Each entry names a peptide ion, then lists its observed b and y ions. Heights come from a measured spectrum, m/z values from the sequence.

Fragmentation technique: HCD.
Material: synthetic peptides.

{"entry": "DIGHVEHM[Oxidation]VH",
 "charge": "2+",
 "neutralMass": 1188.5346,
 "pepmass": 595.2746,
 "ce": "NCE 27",
 "masses": [156.077, 229.118, 255.145, 286.140, 384.179, 394.688, 402.181, 423.199, 452.708, 468.206, 481.219, 517.740, 522.267, 537.761, 539.240, 651.310, 668.282, 767.350, 788.369, 904.409, 935.404, 961.431, 1034.472],
 "heights": [1.000, 0.050, 0.140, 0.020, 0.020, 0.020, 0.100, 0.320, 0.300, 0.130, 0.690, 0.080, 0.200, 0.390, 0.140, 0.110, 0.230, 0.330, 0.090, 0.030, 0.140, 0.100, 0.310],
 "assignment": ["y(1)", "b(2)", "y(2)", "b(3)", "y(6)^2+", "b(7)^2+", "y(3)", "b(4)", "y(7)^2+", "b(8)^2+", "y(8)^2+", "b(9)^2+", "b(5)", "y(9)^2+", "y(4)", "b(6)", "y(5)", "y(6)", "b(7)", "y(7)", "b(8)", "y(8)", "b(9)"]}

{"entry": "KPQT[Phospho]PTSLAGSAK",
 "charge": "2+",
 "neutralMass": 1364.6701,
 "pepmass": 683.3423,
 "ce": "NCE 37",
 "masses": [147.113, 218.150, 226.155, 305.182, 354.214, 362.203, 433.241, 531.255, 546.325, 619.295, 633.357, 734.404, 831.457, 1061.503],
 "heights": [0.410, 0.290, 0.390, 0.130, 0.180, 0.270, 0.280, 0.090, 0.080, 0.190, 0.150, 0.100, 1.000, 0.170],
 "assignment": ["y(1)", "y(2)", "b(2)", "y(3)", "b(3)", "y(4)", "y(5)", "b(10)^2+", "y(6)", "y(12)^2+", "y(7)", "y(8)", "y(9)", "b(10)"]}

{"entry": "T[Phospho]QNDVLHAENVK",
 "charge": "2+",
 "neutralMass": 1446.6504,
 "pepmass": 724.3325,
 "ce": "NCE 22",
 "masses": [147.113, 246.181, 310.080, 360.224, 489.267, 560.304, 569.796, 633.826, 638.218, 697.363, 751.302, 810.447, 888.361, 909.515, 1024.542, 1088.441, 1138.585, 1202.484, 1301.552],
 "heights": [0.400, 0.140, 0.200, 0.320, 0.250, 0.480, 0.600, 0.970, 0.160, 1.000, 0.120, 0.810, 0.180, 0.350, 0.420, 0.200, 0.500, 0.130, 0.190],
 "assignment": ["y(1)", "y(2)", "b(2)", "y(3)", "y(4)", "y(5)", "y(10)^2+", "y(11)^2+", "b(5)", "y(6)", "b(6)", "y(7)", "b(7)", "y(8)", "y(9)", "b(9)", "y(10)", "b(10)", "b(11)"]}

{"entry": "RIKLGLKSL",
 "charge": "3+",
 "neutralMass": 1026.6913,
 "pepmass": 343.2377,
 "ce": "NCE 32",
 "masses": [132.102, 219.134, 256.189, 270.192, 284.700, 341.242, 347.229, 398.287, 405.290, 448.806, 460.313, 511.371, 517.334, 568.393, 630.419, 681.477],
 "heights": [0.280, 0.140, 0.260, 0.380, 0.040, 0.020, 0.310, 1.000, 0.270, 0.070, 0.040, 0.060, 0.180, 0.190, 0.020, 0.260],
 "assignment": ["y(1)", "y(2)", "b(4)^2+", "b(2)", "b(5)^2+", "b(6)^2+", "y(3)", "b(3)", "b(7)^2+", "b(8)^2+", "y(4)", "b(4)", "y(5)", "b(5)", "y(6)", "b(6)"]}

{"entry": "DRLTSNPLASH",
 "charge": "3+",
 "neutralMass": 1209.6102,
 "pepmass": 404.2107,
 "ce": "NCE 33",
 "masses": [156.077, 243.109, 243.637, 262.645, 272.135, 314.146, 385.219, 427.230, 486.267, 524.283, 573.299, 687.342],
 "heights": [1.000, 0.320, 0.030, 0.470, 0.110, 0.380, 0.120, 0.280, 0.170, 0.290, 0.190, 0.420],
 "assignment": ["y(1)", "y(2)", "b(4)^2+", "y(5)^2+", "b(2)", "y(3)", "b(3)", "y(4)", "b(4)", "y(5)", "b(5)", "b(6)"]}

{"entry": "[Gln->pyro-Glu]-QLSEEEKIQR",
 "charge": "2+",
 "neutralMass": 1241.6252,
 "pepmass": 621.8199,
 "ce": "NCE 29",
 "masses": [175.119, 225.123, 303.178, 312.155, 337.203, 401.725, 416.262, 441.198, 466.246, 509.762, 544.357, 566.304, 570.241, 673.399, 699.283, 802.442, 827.378, 931.484, 940.462, 1018.516, 1068.521],
 "heights": [0.570, 0.100, 0.790, 0.340, 0.060, 0.260, 0.820, 0.240, 0.280, 1.000, 0.660, 0.050, 0.190, 0.630, 0.070, 0.350, 0.020, 0.100, 0.130, 0.070, 0.070],
 "assignment": ["y(1)", "b(2)", "y(2)", "b(3)", "y(5)^2+", "y(6)^2+", "y(3)", "b(4)", "y(7)^2+", "y(8)^2+", "y(4)", "y(9)^2+", "b(5)", "y(5)", "b(6)", "y(6)", "b(7)", "y(7)", "b(8)", "y(8)", "b(9)"]}